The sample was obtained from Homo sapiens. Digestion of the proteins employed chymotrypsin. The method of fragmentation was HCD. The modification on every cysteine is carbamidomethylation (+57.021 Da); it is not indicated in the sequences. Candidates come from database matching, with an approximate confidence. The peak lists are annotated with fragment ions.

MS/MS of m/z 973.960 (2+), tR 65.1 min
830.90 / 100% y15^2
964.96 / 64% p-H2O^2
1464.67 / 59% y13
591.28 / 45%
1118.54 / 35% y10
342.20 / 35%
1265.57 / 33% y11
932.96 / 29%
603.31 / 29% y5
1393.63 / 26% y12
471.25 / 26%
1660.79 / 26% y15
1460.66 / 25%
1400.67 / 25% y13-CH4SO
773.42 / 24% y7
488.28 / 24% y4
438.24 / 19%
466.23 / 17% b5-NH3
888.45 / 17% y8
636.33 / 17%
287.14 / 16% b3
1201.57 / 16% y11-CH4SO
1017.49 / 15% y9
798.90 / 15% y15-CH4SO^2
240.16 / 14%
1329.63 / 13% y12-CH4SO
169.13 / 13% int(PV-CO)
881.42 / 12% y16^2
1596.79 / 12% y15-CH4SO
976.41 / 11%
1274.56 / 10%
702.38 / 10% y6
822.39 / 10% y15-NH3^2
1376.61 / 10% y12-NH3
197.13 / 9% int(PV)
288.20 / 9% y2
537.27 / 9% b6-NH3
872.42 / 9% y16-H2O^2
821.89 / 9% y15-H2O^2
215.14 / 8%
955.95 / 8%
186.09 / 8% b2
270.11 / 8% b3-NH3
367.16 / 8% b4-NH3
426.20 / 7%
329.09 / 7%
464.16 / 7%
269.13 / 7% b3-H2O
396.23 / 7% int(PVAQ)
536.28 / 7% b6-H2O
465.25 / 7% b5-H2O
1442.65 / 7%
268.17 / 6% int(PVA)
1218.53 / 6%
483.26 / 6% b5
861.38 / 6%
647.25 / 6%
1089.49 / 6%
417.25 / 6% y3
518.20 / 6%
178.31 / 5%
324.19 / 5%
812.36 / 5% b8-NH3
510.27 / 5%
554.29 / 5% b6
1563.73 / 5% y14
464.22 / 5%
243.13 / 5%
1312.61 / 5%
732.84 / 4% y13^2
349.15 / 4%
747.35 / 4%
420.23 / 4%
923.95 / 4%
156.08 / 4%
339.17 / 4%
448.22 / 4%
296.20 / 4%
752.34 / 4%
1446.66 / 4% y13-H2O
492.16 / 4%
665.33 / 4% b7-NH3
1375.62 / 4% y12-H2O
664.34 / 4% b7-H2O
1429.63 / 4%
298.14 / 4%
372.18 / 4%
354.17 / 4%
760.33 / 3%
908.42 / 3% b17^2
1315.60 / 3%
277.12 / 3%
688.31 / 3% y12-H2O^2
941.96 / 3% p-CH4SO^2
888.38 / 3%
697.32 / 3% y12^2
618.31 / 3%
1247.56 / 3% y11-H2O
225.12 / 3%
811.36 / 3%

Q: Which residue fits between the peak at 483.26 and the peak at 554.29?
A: The observed gap, 71.03, agrees with the residue mass of alanine (A), 71.04.

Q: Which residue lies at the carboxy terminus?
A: Leucine or isoleucine, i.e. L/I.

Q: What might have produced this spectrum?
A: QGTPVAQM(+15.99)TEDAVDAERL
Confidence: high